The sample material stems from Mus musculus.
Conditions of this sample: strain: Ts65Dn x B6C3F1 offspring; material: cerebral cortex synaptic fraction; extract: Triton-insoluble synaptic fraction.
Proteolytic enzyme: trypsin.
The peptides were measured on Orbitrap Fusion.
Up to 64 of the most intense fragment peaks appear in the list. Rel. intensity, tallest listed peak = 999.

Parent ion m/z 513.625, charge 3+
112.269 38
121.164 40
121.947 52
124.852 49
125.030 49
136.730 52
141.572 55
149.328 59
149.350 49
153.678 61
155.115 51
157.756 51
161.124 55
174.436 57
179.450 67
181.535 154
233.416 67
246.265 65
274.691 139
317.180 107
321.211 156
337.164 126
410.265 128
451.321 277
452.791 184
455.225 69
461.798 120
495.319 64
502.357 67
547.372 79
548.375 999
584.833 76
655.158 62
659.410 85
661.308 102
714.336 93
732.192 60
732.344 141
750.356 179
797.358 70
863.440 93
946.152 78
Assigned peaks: y2 (548.375) | y1 (451.321) | b8 (750.356) | b8-H2O (732.344) | y2++ (274.691) | b3 (337.164) | b7-H2O (661.308) | b9 (863.440) | y3-NH3 (659.410)
Match: QAHTGPSALQPK(tmtpro)
Match probability: 0.90
Modifications: a TMTpro tag on K12
Calculated monoisotopic mass: 1537.8537 Da
Bonds covered: 5 of 11
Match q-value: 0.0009
Protein: Protein bassoon (Bsn, O88737)
Protein positions: 3736-3747
Measured neutral mass: 1537.853 Da
Order not shown by the fragments: Q1-H3, T4-A8